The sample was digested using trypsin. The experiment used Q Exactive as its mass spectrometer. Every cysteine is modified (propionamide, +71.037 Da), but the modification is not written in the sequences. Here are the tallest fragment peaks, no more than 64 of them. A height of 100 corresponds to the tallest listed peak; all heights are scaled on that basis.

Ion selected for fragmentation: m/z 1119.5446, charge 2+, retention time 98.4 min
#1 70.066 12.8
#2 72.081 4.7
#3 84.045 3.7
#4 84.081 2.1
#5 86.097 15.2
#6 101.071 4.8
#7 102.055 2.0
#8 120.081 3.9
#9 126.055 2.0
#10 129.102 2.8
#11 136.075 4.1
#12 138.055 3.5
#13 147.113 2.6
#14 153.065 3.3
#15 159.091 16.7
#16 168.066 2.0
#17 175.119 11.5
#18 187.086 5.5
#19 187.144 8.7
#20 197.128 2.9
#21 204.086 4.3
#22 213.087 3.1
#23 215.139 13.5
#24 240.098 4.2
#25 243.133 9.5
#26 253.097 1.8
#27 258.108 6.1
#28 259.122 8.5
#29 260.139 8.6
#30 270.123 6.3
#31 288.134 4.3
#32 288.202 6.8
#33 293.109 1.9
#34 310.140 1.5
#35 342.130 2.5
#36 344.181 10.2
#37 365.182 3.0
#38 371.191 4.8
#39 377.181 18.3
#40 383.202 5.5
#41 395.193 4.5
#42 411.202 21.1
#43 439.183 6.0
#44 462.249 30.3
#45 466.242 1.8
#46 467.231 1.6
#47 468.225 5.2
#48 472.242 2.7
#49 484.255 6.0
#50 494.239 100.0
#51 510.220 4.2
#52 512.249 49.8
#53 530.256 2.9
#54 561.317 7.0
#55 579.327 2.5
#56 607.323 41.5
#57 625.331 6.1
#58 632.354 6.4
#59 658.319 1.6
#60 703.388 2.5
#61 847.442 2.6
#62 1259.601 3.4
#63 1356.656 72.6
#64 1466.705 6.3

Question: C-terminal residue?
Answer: R, arginine.

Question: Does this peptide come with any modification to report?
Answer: Yes. Present: cyclisation to pyroglutamate on the N-terminus.

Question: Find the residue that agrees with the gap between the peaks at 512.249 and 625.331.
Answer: The separation is 113.082, consistent with leucine or isoleucine (L/I) at residue mass 113.084.

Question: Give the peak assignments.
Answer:
mz,ion
175.119,y1
288.202,y2
462.249,y3
561.317,y4
632.354,y5
703.388,y6
847.442,y8
1259.601,y12
1356.656,y13
411.202,b3
512.249,b4
625.331,b5
1466.705,y14-H2O
494.239,b4-H2O
607.323,b5-H2O
84.045,a1
197.128,a2
484.255,a4
187.144,internal TL-CO
213.087,internal PD
215.139,internal TL
240.098,internal EQ-H2O
243.133,internal LE
258.108,internal EQ
260.139,internal WT-CO
270.123,internal WT-H2O
288.134,internal WT
310.140,internal PPD
342.130,internal PDE
344.181,internal TLE
371.191,internal LEQ
439.183,internal PPDE
472.242,internal TLEQ
510.220,internal PPDEA
530.256,internal WTLE
70.066,immonium P
72.081,immonium V
86.097,immonium L/I
101.071,immonium Q
102.055,immonium E
159.091,immonium W

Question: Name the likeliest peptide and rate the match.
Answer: (-17.03)-QIWTLEQPPDEAGSAAVCLR
Confidence: 0.99

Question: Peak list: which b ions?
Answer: b3, b4 and b5.

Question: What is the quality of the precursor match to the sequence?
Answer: The calculated value is m/z 1119.5466, and the resulting error is -1.8 ppm.

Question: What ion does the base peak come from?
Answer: The annotation at m/z 494.239 is b4-H2O, which stands for the first 4 residues (QIWT), charge 1+ after loss of water.

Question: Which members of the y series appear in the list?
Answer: y1, y2, y3, y4, y5, y6, y8, y12 and y13.